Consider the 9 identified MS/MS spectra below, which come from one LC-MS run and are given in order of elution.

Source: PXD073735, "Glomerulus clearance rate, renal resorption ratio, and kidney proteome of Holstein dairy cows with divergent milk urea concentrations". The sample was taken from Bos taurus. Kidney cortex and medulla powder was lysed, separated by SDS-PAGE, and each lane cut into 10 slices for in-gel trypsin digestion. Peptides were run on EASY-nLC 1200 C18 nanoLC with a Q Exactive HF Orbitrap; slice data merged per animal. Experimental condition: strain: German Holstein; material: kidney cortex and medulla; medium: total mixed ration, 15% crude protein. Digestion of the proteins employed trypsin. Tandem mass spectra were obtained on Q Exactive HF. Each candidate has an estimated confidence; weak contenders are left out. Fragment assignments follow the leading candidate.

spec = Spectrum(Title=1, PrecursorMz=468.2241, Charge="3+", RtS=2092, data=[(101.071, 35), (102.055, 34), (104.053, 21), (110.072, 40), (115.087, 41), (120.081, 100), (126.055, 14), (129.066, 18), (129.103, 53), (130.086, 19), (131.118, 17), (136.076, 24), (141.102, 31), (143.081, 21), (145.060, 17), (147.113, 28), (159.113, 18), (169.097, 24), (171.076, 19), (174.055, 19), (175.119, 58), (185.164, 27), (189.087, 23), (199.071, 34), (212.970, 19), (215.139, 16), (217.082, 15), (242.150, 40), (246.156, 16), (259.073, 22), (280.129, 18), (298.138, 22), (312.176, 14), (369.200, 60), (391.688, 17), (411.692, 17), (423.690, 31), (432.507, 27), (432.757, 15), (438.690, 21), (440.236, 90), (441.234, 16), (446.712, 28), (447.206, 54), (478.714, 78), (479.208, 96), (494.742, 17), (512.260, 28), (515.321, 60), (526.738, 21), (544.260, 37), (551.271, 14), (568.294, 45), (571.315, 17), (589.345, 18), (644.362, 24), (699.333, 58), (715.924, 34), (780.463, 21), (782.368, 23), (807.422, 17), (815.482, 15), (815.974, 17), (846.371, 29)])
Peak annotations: immonium Q (101.07); a1 (102.06); immonium M (104.05); immonium H (110.07); y1 (175.12); a2 (189.09); b2-H2O (199.07); b2 (217.08); b3-H2O (298.14); y2 (312.18); y3 (369.20); y7-CH4SO++ (391.69); y7++ (423.69); y4 (440.24); y8-NH3++ (479.21); y9-CH4SO++ (512.26); y9++ (544.26); y5-NH3 (551.27); y5 (568.29); y6 (699.33); y7-CH4SO (782.37); y7 (846.37)
Shortlist:
* ESVLQM(+15.99)MQAGHR - 0.98

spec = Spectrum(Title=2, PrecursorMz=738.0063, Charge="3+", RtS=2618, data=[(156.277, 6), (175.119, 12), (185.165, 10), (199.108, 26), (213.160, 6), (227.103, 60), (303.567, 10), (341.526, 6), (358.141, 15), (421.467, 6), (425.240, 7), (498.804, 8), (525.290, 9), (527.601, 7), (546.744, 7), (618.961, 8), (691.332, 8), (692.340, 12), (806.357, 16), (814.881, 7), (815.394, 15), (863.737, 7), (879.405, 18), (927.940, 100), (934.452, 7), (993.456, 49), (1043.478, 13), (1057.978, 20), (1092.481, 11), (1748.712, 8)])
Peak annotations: y1 (175.12); a2 (199.11); b2 (227.10); b3 (358.14); y4-NH3 (525.29); y15+++ (618.96); y11++ (692.34); y13++ (814.88); y14++ (879.41); y15++ (927.94); y16++ (993.46); y17++ (1057.98)
Shortlist:
* PEMPENMEQEEVNIPNRR - 0.90

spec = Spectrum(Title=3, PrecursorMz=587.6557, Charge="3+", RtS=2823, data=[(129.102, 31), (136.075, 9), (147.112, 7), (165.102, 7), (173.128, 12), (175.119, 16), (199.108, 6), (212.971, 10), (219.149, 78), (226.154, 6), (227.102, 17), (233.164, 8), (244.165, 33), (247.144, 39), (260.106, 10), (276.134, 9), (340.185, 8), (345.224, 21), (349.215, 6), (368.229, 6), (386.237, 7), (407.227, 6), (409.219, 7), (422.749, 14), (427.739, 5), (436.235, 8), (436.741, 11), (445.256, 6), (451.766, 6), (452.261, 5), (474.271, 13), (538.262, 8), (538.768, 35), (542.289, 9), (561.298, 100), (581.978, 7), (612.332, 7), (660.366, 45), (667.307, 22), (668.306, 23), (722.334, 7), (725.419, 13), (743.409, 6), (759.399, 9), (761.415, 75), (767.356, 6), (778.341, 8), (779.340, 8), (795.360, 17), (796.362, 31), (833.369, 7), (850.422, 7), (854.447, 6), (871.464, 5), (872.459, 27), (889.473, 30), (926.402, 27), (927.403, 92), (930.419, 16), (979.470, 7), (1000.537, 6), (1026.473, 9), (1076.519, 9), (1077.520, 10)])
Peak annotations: b2++ (129.10); y1 (175.12); internal PEL (340.19); y3 (345.22); b3-H2O (368.23); b3 (386.24); b7-H2O++ (427.74); y8-H2O++ (436.24); y4 (474.27); b9-H2O++ (542.29); y5 (561.30); parent-NH3+++ (581.98); b5 (612.33); y6 (660.37); b6 (725.42); y7-H2O (743.41); y7 (761.42); y8-H2O (871.46); y8 (889.47); b8 (1000.54)
Shortlist:
* KKEPELFQTVSEGLR - 0.99
Looks chimeric with: FVMQEEFSR [z=2] - b2 (247.14); y3 (409.22); y4 (538.26); y5 (667.31); y6 (795.36); y7 (926.40)

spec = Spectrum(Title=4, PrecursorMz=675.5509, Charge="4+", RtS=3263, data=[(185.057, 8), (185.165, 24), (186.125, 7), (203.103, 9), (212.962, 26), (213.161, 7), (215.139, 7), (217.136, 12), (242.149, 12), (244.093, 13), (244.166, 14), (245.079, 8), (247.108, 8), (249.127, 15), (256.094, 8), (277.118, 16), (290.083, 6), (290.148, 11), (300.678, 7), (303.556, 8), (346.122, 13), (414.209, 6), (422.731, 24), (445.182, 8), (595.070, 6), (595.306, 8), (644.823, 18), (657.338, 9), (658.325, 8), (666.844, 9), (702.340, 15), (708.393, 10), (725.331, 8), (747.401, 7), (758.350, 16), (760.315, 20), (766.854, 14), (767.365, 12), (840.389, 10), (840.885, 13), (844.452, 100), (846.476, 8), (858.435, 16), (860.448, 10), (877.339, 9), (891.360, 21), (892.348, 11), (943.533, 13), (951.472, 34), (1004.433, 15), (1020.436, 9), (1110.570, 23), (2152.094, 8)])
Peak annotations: b2-H2O (185.06); b3-H2O (256.09); y2 (290.15); internal C(+71.04)GN (346.12); y7-NH3++ (414.21); y7++ (422.73); b8-H2O++ (445.18); y11++ (644.82); y12++ (702.34); y6 (747.40); y13-NH3++ (758.35); b7 (760.32); y13++ (766.85); y14++ (840.39); y14++ M+1 (840.89); y7 (844.45); y8 (943.53); b9 (1020.44)
Shortlist:
* DSAQKDDM(+15.99)IFEDC(+71.04)GNVPSELKDR - 0.90

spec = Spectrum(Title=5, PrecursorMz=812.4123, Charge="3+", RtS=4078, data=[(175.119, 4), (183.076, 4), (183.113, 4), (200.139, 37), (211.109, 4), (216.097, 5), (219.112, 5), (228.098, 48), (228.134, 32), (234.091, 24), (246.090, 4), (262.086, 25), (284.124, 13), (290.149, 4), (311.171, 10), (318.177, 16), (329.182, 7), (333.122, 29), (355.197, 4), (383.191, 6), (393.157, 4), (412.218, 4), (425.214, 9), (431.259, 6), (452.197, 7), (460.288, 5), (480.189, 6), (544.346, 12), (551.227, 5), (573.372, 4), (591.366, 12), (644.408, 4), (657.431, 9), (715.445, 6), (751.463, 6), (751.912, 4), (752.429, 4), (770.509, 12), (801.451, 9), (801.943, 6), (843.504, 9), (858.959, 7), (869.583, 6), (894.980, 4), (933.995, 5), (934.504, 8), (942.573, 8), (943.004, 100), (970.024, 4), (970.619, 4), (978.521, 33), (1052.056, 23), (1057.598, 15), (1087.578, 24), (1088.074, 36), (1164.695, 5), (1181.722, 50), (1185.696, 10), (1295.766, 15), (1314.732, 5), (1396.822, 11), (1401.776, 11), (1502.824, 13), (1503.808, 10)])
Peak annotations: y1 (175.12); internal AF (219.11); a2 (234.09); internal C(+71.04)A (246.09); b2 (262.09); internal PAD (284.12); internal AFA (290.15); b3 (333.12); internal PADV (383.19); internal C(+71.04)AF (393.16); a4 (452.20); y4 (460.29); b4 (480.19); b5 (551.23); y5 (573.37); y6 (644.41); y7 (715.45); y14++ (751.91); y15++ (801.45); y8 (843.50); y16++ (858.96); y18-H2O++ (934.00); y18-H2O++ M+1 (934.50); y9 (942.57); y18++ (943.00); y19++ (978.52); y20++ (1052.06); y10 (1057.60); y21++ (1087.58); y21++ M+1 (1088.07); y11 (1185.70); y12 (1314.73); y13 (1401.78); y14 (1502.82)
Shortlist:
* SC(+71.04)AFAPADVTSEKDVQAALTLAR - 0.99
Looks chimeric with: NLTNPNTVIILIGNK [z=2] - b2 (228.13); y3 (318.18); b3 (329.18); y4 (431.26); y5 (544.35); y6 (657.43); y7 (770.51); y8 (869.58); y11 (1181.72); y12 (1295.77); y13 (1396.82)

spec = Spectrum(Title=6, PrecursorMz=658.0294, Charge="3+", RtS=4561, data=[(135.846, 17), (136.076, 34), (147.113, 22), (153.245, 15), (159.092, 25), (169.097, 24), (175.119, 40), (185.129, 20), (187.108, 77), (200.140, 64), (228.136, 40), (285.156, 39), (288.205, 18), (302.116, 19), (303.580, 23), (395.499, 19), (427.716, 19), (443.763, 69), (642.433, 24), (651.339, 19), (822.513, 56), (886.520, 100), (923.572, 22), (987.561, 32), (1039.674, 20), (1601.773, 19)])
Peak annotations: y1 (175.12); internal IA (185.13); a2 (200.14); b2 (228.14); b3 (285.16); y2 (288.21); y7++ (443.76); y5 (642.43); y7 (886.52); y8-CH4SO (923.57); y8 (987.56)
Shortlist:
* NLGMIAGGTGITPM(+15.99)LQLIR - 0.90

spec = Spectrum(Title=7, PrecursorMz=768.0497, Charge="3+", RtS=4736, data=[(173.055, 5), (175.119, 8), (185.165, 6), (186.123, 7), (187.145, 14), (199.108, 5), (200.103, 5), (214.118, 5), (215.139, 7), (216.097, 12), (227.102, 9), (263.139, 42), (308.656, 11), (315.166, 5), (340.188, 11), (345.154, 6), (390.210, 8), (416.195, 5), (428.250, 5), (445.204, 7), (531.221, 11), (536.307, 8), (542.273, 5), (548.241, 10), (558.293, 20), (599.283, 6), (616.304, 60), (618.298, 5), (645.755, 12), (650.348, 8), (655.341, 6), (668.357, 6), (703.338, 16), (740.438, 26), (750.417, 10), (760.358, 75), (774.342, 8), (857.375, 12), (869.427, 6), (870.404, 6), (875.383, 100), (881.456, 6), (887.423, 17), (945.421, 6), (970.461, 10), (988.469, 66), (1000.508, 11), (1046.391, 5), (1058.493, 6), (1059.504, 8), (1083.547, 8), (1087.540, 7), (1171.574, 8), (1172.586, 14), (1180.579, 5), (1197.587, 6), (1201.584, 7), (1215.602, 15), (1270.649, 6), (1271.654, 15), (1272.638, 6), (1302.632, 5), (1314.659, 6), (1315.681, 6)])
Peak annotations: internal DG (173.06); y1 (175.12); internal NV-CO (186.12); internal LT-CO (187.15); internal PE-CO (199.11); b3 (200.10); internal NV (214.12); internal LT (215.14); internal TN (216.10); internal PE (227.10); y5++ (308.66); internal TNV (315.17); internal PEL (340.19); y3 (390.21); b5-H2O (416.20); internal LTNV (428.25); b6-NH3 (531.22); b6 (548.24); y5-NH3 (599.28); y5 (616.30); internal PELLTN (668.36); y6 (703.34); y7 (760.36); b8 (774.34); y8-H2O (857.38); b9-NH3 (870.40); y8 (875.38); b9 (887.42); y9-H2O (970.46); y9 (988.47); b10 (1000.51); b11-H2O (1083.55); y10 (1087.54); b12-H2O (1197.59); y11 (1201.58); b12 (1215.60); y12 (1302.63); b13 (1314.66)
Shortlist:
* AGASFNPELLTNVLDGSPENTR - 0.99

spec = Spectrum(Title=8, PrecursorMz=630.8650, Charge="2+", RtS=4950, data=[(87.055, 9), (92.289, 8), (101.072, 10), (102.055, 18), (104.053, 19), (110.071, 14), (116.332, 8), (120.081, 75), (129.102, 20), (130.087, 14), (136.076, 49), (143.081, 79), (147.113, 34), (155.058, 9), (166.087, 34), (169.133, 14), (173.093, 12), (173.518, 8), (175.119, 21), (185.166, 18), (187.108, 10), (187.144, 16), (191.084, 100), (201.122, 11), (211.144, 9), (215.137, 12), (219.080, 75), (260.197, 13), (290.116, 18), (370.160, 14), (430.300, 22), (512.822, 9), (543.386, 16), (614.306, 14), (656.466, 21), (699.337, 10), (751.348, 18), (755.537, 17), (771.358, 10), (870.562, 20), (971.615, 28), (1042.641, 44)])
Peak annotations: immonium M (104.05); y1-H2O (129.10); y1-NH3 (130.09); y1 (147.11); internal AT (173.09); a2 (191.08); b2 (219.08); y2 (260.20); b3 (290.12); y4 (430.30); y10-H2O++ (512.82); y5 (543.39); y6 (656.47); y7 (755.54); y8 (870.56); y9 (971.62); y10 (1042.64)
Shortlist:
* SMATDVLLGLLK - 0.99

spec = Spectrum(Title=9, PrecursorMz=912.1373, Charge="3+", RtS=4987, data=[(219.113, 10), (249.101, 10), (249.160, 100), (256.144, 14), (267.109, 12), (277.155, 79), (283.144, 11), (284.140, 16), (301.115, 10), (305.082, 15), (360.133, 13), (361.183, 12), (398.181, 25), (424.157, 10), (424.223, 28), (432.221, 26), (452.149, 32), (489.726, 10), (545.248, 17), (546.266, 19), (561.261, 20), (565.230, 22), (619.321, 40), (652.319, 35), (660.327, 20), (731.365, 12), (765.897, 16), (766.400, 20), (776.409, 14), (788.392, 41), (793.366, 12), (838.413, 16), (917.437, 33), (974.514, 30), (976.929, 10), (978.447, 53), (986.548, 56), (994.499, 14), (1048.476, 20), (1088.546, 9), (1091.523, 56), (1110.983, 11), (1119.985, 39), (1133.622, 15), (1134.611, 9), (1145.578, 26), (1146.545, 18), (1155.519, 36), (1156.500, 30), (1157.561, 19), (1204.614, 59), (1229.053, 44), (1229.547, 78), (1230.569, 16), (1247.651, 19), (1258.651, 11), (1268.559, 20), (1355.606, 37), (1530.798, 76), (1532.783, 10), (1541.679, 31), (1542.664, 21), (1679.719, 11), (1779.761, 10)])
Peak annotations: b2-H2O (249.10); b2 (267.11); internal C(+71.04)GQ (360.13); internal PWN (398.18); b9++ (489.73); internal PWNF (545.25); b10++ (546.27); b6 (619.32); y12++ (765.90); y12++ M+1 (766.40); y6 (776.41); b7 (793.37); b9 (978.45); y8 (986.55); b10 (1091.52); y9 (1133.62); b20-NH3++ (1157.56); b11 (1204.61); y10 (1247.65); y12 (1530.80)
Shortlist:
* HEPVGVC(+71.04)GQIIPWNFPLLMQAWK - 0.90